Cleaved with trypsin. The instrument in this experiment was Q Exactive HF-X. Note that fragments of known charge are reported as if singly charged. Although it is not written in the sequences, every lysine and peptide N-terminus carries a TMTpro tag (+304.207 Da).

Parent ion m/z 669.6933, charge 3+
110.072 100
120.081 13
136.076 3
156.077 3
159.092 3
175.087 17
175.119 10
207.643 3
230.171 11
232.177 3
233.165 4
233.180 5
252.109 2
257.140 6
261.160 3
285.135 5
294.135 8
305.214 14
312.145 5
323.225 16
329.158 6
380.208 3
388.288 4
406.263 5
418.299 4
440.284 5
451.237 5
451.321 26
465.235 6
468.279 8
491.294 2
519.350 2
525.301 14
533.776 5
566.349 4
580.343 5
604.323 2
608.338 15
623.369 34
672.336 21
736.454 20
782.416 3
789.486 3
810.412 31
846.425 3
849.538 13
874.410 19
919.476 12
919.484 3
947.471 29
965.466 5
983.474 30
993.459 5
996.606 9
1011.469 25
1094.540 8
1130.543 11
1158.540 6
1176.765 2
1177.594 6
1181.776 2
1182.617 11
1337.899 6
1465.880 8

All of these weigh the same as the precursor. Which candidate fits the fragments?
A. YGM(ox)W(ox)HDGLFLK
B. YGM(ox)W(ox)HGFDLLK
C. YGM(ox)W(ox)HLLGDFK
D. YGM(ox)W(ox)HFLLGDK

Option D.

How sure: 90%
Annotated peaks: 110.072 = H immonium, 120.081 = F immonium, 136.076 = Y immonium, 159.092 = W immonium, 233.165 = int(FL-CO), 257.140 = int(HF-CO), 261.160 = int(FL), 285.135 = int(HF), 305.214 = intact tag, 440.284 = a1, 451.321 = y1, 468.279 = b1, 525.301 = b2, 566.349 = y2, 608.338 = b3-CH4SO, 623.369 = y3, 672.336 = b3, 736.454 = y4, 810.412 = b4-CH4SO, 849.538 = y5, 874.410 = b4, 947.471 = b5-CH4SO, 983.474 = a5, 993.459 = b5-H2O, 996.606 = y6, 1011.469 = b5, 1094.540 = b6-CH4SO, 1130.543 = a6, 1158.540 = b6